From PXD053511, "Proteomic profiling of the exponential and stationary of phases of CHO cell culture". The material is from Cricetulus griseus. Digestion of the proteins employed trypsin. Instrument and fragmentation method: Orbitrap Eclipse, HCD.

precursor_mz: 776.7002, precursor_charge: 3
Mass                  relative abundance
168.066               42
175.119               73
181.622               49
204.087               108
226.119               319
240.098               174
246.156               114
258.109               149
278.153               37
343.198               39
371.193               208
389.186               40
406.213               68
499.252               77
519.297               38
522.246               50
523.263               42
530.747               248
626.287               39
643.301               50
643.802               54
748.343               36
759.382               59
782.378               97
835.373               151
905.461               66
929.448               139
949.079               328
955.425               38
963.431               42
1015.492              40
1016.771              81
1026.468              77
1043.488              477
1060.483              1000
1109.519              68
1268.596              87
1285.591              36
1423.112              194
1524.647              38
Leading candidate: ASLNHSTAFNPQPQSQMQDAR
P(correct): 99%
Competing matches: -
Calculated monoisotopic mass: 2327.0713 Da
Precursor mass error: +3.2 ppm
Cleavages seen: 10 of 20
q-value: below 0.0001
Precursor neutral mass: 2327.079 Da
Order taken from the database: A1-H5, S6-A8, P11-Q12, Q16-D19
Matched peaks:
ion	m/z
y1 +R	175.119
y2 +A	246.156
y6	748.343
y7 +S	835.373
y8 +Q	963.431
y9 +P	1060.483
y9 2+	530.747
y11 +PQ	1285.591
y11 2+	643.301
b5	523.263
b8 +STA	782.378
b9 +F	929.448
b10 +N	1043.488
b10 2+	522.246
b12 +PQ	1268.596
b10-NH3	1026.468
b12-NH3 2+	626.287
a10	1015.492
internal PQ	226.119
y11 2+ isotope	643.802